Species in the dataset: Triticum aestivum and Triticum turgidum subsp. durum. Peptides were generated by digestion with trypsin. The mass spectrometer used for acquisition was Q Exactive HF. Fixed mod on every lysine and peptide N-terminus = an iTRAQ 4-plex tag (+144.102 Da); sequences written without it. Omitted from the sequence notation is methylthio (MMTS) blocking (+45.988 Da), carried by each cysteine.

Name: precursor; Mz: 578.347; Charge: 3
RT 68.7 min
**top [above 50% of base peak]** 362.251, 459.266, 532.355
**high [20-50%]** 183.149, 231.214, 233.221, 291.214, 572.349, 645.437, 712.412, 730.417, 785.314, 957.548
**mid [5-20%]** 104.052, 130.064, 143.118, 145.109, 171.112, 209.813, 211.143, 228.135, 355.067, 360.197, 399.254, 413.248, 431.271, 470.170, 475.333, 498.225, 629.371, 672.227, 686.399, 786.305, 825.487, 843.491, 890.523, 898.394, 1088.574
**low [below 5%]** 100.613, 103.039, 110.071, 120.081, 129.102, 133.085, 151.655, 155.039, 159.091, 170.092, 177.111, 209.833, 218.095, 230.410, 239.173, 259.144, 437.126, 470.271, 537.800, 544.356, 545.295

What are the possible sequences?
TNVIGTLNMLGLAK (firm, 99%)

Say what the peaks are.
* 104.052 = M immonium
* 143.118 = internal IG-CO
* 145.109 = whole tag
* 171.112 = internal IG
* 228.135 = internal LN
* 291.214 = y(1)
* 360.197 = b(2)
* 362.251 = y(2)
* 431.271 = a(3)
* 459.266 = b(3)
* 475.333 = y(3)
* 532.355 = y(4)
* 544.356 = a(4)
* 572.349 = b(4)
* 629.371 = b(5)
* 645.437 = y(5)
* 712.412 = b(6)-H2O
* 730.417 = b(6)
* 825.487 = b(7)-H2O
* 890.523 = y(7)
* 957.548 = b(8)
* 1088.574 = b(9)

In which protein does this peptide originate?
UDP-glucuronate decarboxylase (TRITD_4Av1G045760, A0A9R0S6X5, Triticum turgidum), residues 123 to 136 (shared; other genes: 3).

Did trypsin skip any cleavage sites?
None were missed.

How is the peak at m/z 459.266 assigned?
The ion b(3) gives the peak at m/z 459.266; it corresponds to the first 3 residues (TNV), charge 1+.